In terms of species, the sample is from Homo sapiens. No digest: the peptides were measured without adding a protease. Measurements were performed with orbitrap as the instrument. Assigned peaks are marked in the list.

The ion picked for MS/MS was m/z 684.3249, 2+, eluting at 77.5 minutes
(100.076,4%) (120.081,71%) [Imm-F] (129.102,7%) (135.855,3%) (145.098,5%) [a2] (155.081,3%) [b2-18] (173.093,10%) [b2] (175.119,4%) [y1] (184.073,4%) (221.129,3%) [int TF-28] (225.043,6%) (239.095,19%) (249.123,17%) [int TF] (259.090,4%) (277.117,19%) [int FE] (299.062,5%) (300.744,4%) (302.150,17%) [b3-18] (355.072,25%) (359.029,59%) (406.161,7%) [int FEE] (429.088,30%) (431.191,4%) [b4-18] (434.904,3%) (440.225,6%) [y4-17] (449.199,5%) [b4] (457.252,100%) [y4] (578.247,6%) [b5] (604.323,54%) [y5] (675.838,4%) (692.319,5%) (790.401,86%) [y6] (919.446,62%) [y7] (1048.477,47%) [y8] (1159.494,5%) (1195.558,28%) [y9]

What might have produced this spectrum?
{"ATFEEWFPQGR": 0.99}

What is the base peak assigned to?
What appears at m/z 457.252 is y4, namely the last 4 residues (PQGR), charge 1+.